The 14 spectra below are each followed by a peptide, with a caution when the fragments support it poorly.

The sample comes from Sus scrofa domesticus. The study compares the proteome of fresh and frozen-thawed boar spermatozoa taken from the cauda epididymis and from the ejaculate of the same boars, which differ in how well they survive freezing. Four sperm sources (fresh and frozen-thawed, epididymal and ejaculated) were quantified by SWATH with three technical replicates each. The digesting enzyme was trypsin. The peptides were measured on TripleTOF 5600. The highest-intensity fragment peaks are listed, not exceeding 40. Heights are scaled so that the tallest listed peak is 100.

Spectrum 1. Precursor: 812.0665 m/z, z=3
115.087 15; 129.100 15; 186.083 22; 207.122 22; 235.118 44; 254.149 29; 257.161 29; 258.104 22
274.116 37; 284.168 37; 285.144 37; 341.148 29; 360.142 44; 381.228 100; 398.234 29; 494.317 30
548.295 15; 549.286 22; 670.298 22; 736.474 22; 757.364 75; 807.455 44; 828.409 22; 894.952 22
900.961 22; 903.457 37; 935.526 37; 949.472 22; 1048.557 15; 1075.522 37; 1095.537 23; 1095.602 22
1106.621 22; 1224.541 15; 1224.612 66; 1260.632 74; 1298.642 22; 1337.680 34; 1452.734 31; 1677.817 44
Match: AGGVLC(+57.02)AQPQDIEC(+57.02)QAEILPHK
Est. probability: 0.99
Molecular formula: C103H168N30O34S2 | Intensity explained: 49% | Bonds covered: 12 of 21 | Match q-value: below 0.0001 | Protein: Mucin 5B, oligomeric mucus/gel-forming (MUC5B, A0A8W4FBP7)
Peaks accounted for:
ion	m/z
internal PH	235.118
y2+	284.168
internal PQD	341.148
y3+	381.228
b5+	398.234
y4+	494.317
y9++	548.295
b8+	757.364
y15++	903.457
y8+	935.526
y18++	1075.522
y10+	1224.612
y11+	1337.680
y12+	1452.734
y14+	1677.817

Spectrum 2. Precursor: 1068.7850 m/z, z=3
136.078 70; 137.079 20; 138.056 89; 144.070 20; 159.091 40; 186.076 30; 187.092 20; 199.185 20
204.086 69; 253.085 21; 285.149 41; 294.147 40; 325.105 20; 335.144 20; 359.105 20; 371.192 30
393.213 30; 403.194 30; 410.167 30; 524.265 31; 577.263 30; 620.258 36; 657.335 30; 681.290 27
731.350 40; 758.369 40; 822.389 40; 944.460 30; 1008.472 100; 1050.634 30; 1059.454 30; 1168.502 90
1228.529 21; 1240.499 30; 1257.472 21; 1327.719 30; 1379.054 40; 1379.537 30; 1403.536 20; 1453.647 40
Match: GNLYFDC(+57.02)TLHDSTYYWC(+57.02)SVTTYYM(+15.99)K
Est. probability: 0.60
Close rivals: something else, 0.40
Peaks accounted for:
ion	m/z
imm. Y	136.078
imm. Y isotope	137.079
imm. W	159.091
y2+	294.147
y3-CH4SO+	393.213
y6-CH4SO+	758.369
y8+	1008.472
y9+	1168.502
y21++	1379.054
y11-CH4SO+	1453.647

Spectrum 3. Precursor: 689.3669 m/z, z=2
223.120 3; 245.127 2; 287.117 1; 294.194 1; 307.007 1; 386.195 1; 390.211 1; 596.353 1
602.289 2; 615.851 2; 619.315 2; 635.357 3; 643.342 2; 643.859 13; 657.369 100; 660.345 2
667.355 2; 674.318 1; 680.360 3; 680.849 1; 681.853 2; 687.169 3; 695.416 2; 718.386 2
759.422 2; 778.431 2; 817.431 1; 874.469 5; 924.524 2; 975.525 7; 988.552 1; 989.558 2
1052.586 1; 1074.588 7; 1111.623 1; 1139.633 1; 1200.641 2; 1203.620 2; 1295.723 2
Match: M(+15.99)RVTGVVTQGASR
Est. probability: 0.99
Molecular formula: C55H100N20O19S | Intensity explained: 76% | Bonds covered: 8 of 12 | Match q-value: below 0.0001
Peaks accounted for:
ion	m/z
y2-NH3+	245.127
b2-NH3+	287.117
y4+	390.211
b6-CH4SO+	596.353
y6-NH3+	602.289
y12++	615.851
y6+	619.315
precursor-CH4SO++	657.369
b6+	660.345
precursor-H2O++	680.360
precursor-NH3++	680.849
y7+	718.386
b7+	759.422
y9+	874.469
b9-CH4SO+	924.524
y10+	975.525
b11-CH4SO+	1052.586
y11+	1074.588
b12+	1203.620

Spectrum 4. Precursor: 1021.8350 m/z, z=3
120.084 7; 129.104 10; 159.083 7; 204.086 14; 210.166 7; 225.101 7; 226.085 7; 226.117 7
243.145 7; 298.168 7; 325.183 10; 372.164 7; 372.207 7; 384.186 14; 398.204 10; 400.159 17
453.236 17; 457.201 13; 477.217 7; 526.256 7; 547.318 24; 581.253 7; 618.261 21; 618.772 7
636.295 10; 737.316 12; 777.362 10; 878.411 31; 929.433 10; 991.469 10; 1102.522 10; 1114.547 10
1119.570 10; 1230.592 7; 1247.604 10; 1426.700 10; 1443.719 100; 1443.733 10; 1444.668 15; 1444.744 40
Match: C(+57.02)ASVAFTEQNQVATLPVQQLTDDVAAMR
Est. probability: 0.60
Close rivals: something else, 0.40
Peaks accounted for:
ion	m/z
b4-H2O+	400.159
b6-H2O+	618.261
b7+	737.316
y7+	777.362
y8+	878.411
y9+	991.469
y10-NH3+	1102.522
y11-NH3+	1230.592
y11+	1247.604
y13-NH3+	1426.700
y13+	1443.719

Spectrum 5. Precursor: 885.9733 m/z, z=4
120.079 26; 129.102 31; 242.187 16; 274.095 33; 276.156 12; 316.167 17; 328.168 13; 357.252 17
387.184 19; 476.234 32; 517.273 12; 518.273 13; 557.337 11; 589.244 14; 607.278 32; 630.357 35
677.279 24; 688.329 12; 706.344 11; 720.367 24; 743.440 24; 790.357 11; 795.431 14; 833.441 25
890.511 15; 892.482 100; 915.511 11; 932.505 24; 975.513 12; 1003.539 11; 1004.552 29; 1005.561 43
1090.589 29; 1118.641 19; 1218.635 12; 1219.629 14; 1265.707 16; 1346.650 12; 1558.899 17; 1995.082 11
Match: LKPAFIKPYGTVTAANSSFLTDGASAVLIMAEEK
Est. probability: 0.90
Molecular formula: C161H258N38O49S | Intensity explained: 43% | Bonds covered: 12 of 33 | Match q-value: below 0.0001
Peaks accounted for:
ion	m/z
imm. F	120.079
y1-H2O+	129.102
b2+	242.187
y2+	276.156
internal PAF	316.167
y3-H2O+	387.184
y4+	476.234
b5+	557.337
y5+	607.278
y6+	720.367
y7+	833.441
b18-NH3++	915.511
y8+	932.505
y9+	1003.539
y10+	1090.589
y12+	1218.635
y12+ isotope	1219.629
b15+	1558.899

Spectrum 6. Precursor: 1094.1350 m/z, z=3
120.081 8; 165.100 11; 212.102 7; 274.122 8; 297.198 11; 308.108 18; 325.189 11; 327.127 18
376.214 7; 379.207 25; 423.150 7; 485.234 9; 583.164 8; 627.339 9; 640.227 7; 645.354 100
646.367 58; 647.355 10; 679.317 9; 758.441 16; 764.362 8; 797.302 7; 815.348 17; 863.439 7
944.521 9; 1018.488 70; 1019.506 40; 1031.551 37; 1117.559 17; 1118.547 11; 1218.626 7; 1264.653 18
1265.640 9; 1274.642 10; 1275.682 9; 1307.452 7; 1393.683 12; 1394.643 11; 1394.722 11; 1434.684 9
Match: IC(+57.02)M(+15.99)M(+15.99)QTC(+57.02)SFDTPNDLC(+57.02)GWSWIPTATGAK
Est. probability: 0.90
Molecular formula: C139H210N36O46S5 | Intensity explained: 36% | Bonds covered: 9 of 27 | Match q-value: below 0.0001
Peaks accounted for:
ion	m/z
imm. F	120.081
b2+	274.122
internal PND	327.127
y4+	376.214
internal C(+57.02)M(+15.99)M(+15.99)Q	583.164
y7-H2O+	627.339
y7+	645.354
y8+	758.441
b6+	797.302
y9+	944.521
y10+	1031.551
y12+	1274.642
y13+	1434.684

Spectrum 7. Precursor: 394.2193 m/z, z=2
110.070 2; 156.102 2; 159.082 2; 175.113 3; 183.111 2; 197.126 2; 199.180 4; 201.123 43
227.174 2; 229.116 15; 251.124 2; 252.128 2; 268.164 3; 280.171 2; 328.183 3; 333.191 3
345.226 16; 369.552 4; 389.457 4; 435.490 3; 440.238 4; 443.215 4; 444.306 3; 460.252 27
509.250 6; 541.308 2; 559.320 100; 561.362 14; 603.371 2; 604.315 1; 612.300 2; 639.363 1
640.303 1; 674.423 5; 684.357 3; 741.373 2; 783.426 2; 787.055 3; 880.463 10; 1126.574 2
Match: VEVDAVR
Est. probability: 0.60
Close rivals: IDDVLGR, 0.10; something else, 0.30
Peaks accounted for (first sequence):
ion	m/z
a2+	201.123
b2+	229.116
b3+	328.183
y3+	345.226
b4+	443.215
y4+	460.252
y5-H2O+	541.308
y5+	559.320

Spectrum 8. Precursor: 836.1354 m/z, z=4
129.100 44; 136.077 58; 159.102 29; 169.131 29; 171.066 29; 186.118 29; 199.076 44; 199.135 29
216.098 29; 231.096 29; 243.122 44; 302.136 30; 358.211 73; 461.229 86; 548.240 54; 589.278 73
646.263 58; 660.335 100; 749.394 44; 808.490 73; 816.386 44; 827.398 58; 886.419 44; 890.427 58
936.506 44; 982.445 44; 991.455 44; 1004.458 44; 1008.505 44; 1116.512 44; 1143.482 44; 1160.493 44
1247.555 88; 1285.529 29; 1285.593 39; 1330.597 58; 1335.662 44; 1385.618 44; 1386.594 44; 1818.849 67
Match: VSKAEWDTDQWKTENYINENTEAQGEQK
Est. probability: 0.90
Molecular formula: C143H213N39O54 | Intensity explained: 36% | Bonds covered: 8 of 27 | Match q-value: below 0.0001
Peaks accounted for:
ion	m/z
imm. Y	136.077
internal TEA	302.136
y4+	461.229
y6+	660.335
b7+	816.386
y8+	890.427
b16-H2O++	982.445
b16++	991.455
y9+	1004.458
b10-NH3+	1143.482
y11+	1247.555
b15+	1818.849

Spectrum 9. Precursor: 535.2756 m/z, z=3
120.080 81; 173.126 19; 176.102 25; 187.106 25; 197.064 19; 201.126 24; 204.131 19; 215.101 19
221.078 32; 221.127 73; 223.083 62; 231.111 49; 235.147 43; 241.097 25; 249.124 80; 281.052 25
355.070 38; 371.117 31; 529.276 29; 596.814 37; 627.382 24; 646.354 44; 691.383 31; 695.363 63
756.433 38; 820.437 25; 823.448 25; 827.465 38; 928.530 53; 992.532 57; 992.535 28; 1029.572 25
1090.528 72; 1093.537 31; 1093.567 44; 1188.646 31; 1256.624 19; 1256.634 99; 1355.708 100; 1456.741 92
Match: FTVYTTAELQM(+15.99)KR
Est. probability: 0.99
Molecular formula: C71H114N18O22S | Intensity explained: 53% | Bonds covered: 7 of 12 | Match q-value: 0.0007 | Protein: Sperm acrosome membrane-associated protein 1 (SPACA1, D5K8A9)
Peaks accounted for:
ion	m/z
imm. F	120.080
internal TV	201.126
a2+	221.127
b2-H2O+	231.111
b2+	249.124
precursor-H2O+++	529.276
y5+	691.383
y6-CH4SO+	756.433
y6+	820.437
y8-CH4SO+	928.530
y8+	992.532
y9-CH4SO+	1029.572
y9+	1093.567
y10+	1256.634
y11+	1355.708
y12+	1456.741

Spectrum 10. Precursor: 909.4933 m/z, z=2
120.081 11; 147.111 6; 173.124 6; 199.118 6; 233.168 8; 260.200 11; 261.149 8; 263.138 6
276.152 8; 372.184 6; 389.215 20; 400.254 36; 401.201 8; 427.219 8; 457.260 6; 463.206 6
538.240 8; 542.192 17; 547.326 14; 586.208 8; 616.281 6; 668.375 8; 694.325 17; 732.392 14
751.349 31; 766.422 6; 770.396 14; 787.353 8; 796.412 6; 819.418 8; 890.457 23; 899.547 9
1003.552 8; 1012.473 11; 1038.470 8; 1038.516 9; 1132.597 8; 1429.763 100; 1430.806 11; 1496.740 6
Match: LFQPSIELASQGFPVGK
Est. probability: 0.99
Molecular formula: C85H132N20O24 | Intensity explained: 58% | Bonds covered: 9 of 16 | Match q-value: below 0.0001
Peaks accounted for:
ion	m/z
imm. F	120.081
y1+	147.111
a2+	233.168
b3-NH3+	372.184
b3+	389.215
y4+	400.254
internal ELAS	401.201
internal PSIE	427.219
y5+	547.326
b6-H2O+	668.375
y7+	732.392
y15-H2O++	770.396
y8+	819.418
y9+	890.457
y10+	1003.552
y11+	1132.597
y14+	1429.763

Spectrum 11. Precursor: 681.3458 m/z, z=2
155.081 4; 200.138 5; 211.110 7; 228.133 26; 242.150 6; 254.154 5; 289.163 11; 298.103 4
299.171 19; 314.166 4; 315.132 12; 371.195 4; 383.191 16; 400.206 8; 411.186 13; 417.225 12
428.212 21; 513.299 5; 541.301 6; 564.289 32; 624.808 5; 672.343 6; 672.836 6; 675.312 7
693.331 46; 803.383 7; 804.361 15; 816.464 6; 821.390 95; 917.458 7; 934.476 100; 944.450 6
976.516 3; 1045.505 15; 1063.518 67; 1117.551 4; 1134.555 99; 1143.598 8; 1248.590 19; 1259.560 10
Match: INAELQEFQNR
Est. probability: 0.99
Molecular formula: C58H92N18O20 | Intensity explained: 89% | Bonds covered: 9 of 10 | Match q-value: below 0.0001
Peaks accounted for:
ion	m/z
a2+	200.138
b2-NH3+	211.110
b2+	228.133
internal LQ	242.150
y2+	289.163
b3+	299.171
internal NAE	315.132
internal ELQ	371.195
b4-NH3+	411.186
y3+	417.225
b4+	428.212
b5+	541.301
y4+	564.289
y10++	624.808
precursor-H2O++	672.343
precursor-NH3++	672.836
y5-H2O+	675.312
y5+	693.331
y6-H2O+	803.383
y6-NH3+	804.361
y6+	821.390
y7-NH3+	917.458
y7+	934.476
y8-H2O+	1045.505
y8+	1063.518
y9+	1134.555
y10+	1248.590

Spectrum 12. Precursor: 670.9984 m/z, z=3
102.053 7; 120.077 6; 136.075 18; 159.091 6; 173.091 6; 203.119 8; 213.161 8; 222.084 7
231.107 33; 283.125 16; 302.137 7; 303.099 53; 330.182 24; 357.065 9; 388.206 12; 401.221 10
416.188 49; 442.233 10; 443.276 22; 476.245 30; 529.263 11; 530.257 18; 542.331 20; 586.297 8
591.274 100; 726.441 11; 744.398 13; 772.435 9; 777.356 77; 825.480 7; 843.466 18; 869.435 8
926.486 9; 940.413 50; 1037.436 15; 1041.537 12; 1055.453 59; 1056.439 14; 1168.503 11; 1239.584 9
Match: VMVIVTEALDYWDEATR
Est. probability: 0.99
Molecular formula: C90H139N21O29S | Intensity explained: 59% | Bonds covered: 10 of 16 | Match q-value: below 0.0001
Peaks accounted for:
ion	m/z
imm. Y	136.075
imm. W	159.091
internal AT	173.091
a2+	203.119
internal VI	213.161
internal TEA	302.137
b3+	330.182
b4+	443.276
y4+	476.245
b5+	542.331
y5+	591.274
b7+	772.435
y6+	777.356
b8+	843.466
y7+	940.413
y8-H2O+	1037.436
y8+	1055.453
y10+	1239.584

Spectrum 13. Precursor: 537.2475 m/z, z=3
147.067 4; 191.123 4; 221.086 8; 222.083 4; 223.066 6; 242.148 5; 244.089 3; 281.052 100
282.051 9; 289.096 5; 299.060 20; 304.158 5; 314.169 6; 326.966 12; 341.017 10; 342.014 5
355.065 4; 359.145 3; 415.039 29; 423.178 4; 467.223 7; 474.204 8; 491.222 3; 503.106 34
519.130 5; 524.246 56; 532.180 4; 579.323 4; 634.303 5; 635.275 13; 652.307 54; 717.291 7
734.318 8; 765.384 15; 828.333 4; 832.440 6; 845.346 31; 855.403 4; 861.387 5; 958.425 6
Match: LAEC(+57.02)QDQLQGYER
Est. probability: 0.99
Molecular formula: C66H104N20O25S | Intensity explained: 44% | Bonds covered: 8 of 12 | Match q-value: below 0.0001
Peaks accounted for:
ion	m/z
internal QL	242.148
internal C(+57.02)Q	289.096
y2+	304.158
b3+	314.169
y3+	467.223
b4+	474.204
y4+	524.246
internal C(+57.02)QDQ	532.180
y5-H2O+	634.303
y5-NH3+	635.275
y5+	652.307
b6+	717.291
y6+	765.384
b7-NH3+	828.333
b7+	845.346
b8+	958.425

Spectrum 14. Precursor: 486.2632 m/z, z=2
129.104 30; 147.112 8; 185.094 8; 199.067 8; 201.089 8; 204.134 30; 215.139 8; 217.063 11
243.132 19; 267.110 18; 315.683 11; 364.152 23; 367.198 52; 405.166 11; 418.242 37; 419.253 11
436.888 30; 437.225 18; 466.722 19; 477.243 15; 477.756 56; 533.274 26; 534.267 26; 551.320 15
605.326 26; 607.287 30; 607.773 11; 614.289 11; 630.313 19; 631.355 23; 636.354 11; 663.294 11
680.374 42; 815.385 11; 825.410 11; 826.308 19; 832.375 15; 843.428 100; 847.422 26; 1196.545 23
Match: KYEAIYGK
Est. probability: 0.99
Molecular formula: C46H70N10O13 | Intensity explained: 41% | Bonds covered: 6 of 7 | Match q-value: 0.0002
Peaks accounted for:
ion	m/z
y1+	147.112
y2+	204.134
internal YEA	364.152
y3+	367.198
precursor-NH3++	477.756
y5+	551.320
b5+	605.326
y6+	680.374
b7+	825.410
y7+	843.428